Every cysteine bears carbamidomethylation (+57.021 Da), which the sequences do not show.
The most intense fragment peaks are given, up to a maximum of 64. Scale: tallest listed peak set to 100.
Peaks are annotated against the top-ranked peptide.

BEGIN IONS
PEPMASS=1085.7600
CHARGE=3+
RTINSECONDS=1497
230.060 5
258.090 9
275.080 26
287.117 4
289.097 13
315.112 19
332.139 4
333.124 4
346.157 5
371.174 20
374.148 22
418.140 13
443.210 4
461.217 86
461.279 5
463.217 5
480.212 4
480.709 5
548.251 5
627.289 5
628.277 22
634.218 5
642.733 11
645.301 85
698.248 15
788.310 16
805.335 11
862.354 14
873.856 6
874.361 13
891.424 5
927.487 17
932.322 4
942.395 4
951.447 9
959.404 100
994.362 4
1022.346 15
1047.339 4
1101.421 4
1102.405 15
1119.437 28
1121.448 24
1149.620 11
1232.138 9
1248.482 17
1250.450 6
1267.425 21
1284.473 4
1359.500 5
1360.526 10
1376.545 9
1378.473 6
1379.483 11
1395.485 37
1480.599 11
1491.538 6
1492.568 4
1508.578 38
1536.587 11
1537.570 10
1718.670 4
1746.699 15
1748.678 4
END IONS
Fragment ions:
461.217 y(4)
548.251 y(5)
645.301 y(6)
805.335 y(7)
862.354 y(8)
959.404 y(9)
480.212 y(9)^2
1119.437 y(10)
1248.482 y(11)
1376.545 y(12)
1536.587 y(13)
1746.699 y(15)
873.856 y(15)^2
275.080 b(2)
374.148 b(3)
1047.339 b(8)
1267.425 b(10)
634.218 b(10)^2
1395.485 b(11)
698.248 b(11)^2
1508.578 b(12)
443.210 y(4)-H2O
627.289 y(6)-H2O
628.277 y(6)-NH3
788.310 y(7)-NH3
1101.421 y(10)-H2O
1102.405 y(10)-NH3
1359.500 y(12)-NH3
1378.473 b(11)-NH3
1491.538 b(12)-NH3
346.157 a(3)
258.090 internal CP
289.097 internal CQ
315.112 internal CPG
371.174 internal PLC
418.140 internal CQE
480.709 y(9)^2 iso1
874.361 y(15)^2 iso1
1379.483 b(11)-NH3 iso1
Call: CNVCECHSGYQLPLCQECPGCPSPCGK as its M+1 isotope
Confidence: high
Next best: none close
Bonds covered: 16 of 26; Source protein: Integrin beta-2 (ITGB2, P05107); Measured neutral mass: 3254.258 Da (M+1 peak)

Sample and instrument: Biological source: Homo sapiens. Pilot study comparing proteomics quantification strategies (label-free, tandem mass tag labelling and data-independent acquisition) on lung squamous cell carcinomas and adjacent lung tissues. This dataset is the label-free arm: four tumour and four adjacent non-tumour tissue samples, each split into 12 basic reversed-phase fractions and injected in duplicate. The proteins underwent trypsin digestion. Fragmentation: HCD.